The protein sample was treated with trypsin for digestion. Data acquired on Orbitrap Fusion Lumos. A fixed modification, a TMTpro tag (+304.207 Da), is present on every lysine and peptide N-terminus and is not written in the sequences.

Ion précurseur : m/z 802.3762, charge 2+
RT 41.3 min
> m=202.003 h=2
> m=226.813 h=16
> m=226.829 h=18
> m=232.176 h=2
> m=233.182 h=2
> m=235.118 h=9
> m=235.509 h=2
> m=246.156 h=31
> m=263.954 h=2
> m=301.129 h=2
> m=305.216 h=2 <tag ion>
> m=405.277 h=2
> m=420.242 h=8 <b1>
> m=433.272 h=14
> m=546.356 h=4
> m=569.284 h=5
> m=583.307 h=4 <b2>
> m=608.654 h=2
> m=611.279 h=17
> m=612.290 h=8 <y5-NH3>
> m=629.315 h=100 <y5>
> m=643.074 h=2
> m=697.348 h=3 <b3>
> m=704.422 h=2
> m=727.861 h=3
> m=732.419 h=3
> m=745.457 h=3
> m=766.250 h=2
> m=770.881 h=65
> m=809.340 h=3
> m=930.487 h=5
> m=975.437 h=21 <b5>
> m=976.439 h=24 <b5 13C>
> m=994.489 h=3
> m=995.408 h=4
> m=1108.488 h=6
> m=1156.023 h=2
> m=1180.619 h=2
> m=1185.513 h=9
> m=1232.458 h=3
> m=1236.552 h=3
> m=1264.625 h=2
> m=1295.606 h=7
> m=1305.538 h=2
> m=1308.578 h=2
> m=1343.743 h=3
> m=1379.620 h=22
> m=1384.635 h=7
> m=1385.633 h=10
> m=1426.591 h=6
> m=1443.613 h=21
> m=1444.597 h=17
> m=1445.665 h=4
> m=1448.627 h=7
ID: DYNYDPHYGR
Confidence in the match: probable, 90%
Calculated monoisotopic mass: 1602.7388 Da; Explained intensity: 32%; Backbone bonds with an ion: 4 of 9; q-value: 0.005; Precursor neutral mass: 1602.738 Da